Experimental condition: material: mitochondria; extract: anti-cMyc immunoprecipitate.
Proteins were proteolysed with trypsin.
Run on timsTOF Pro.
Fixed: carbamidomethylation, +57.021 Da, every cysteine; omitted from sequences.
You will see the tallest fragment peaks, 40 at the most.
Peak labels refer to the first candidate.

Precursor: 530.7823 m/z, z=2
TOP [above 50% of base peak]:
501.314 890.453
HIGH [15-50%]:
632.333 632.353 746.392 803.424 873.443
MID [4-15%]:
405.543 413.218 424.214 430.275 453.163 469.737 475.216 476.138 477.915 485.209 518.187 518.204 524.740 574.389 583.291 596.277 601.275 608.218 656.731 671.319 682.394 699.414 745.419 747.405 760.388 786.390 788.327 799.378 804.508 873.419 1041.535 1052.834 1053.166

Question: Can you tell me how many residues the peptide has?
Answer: Number of residues: 11.

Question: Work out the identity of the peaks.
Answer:
430.275 y4
501.314 y5
632.353 y6
746.392 y7
786.390 y8-NH3
803.424 y8
873.419 y9-NH3
890.453 y9

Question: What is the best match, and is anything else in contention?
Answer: AVSGNMAGVVR, firm

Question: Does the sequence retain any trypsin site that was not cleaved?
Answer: Zero missed sites.

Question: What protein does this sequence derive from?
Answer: Vacuolar protein-sorting-associated protein 46 (did2, O60074), residues 87 to 97.

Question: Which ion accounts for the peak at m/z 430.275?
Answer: mz=430.275; ion=y4; description=the last 4 residues (GVVR), charge 1+